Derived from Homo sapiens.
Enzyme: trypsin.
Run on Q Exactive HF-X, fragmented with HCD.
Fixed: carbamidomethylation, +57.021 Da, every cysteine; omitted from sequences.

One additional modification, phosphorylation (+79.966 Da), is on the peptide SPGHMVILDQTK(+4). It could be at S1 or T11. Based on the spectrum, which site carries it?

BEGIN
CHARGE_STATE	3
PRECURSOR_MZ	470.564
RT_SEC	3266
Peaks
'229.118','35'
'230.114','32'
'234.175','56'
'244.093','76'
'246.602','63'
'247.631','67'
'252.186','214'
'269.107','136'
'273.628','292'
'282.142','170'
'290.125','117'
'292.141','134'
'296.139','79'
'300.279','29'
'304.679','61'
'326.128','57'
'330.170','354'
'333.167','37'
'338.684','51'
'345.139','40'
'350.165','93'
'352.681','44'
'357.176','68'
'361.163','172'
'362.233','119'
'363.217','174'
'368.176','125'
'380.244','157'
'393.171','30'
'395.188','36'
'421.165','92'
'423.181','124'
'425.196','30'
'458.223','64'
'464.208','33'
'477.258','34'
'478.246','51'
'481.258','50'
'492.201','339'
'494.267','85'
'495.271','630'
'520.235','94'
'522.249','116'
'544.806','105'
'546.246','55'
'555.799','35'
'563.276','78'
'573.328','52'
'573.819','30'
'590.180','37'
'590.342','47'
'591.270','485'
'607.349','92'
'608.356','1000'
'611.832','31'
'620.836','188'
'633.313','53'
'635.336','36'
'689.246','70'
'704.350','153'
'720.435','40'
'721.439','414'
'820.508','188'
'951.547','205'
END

The modification is located at S1, i.e. S(ph)PGHMVILDQTK(+4). There is a fit between y(4) at 495.271, y(5) at 608.356 and y(6) at 721.439 and S1, and none between y(4) at 495.271, y(5) at 608.356 and y(6) at 721.439 and T11.

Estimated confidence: near certain
What each peak is:
608.36  y(5)
495.27  y(4)
591.27  b(6)-H3PO4
721.44  y(6)
492.20  b(5)-H3PO4
252.19  y(2)
951.55  y(8)
820.51  y(7)
363.22  y(3)-NH3
361.16  b(4)-H3PO4
380.24  y(3)
704.35  b(7)-H3PO4
269.11  int(HM)
292.14  int(PGH)
368.18  int(HMV)
423.18  int(PGHM)
362.23  y(3)-H2O
522.25  int(PGHMV)
544.81  y(9)++
296.14  b(6)-H3PO4++
244.09  int(DQ)
689.25  b(6)
357.18  int(LDQ)
458.22  int(LDQT)
246.60  b(5)-H3PO4++
304.68  y(5)++
326.13  int(GHM)
234.18  y(2)-H2O
478.25  y(4)-NH3
481.26  int(HMVI)
590.34  y(5)-H2O
352.68  b(7)-H3PO4++
345.14  int(DQT)
590.18  b(5)
635.34  int(PGHMVI)
229.12  int(LD)
477.26  y(4)-H2O
230.11  int(QT)
425.20  int(GHMV)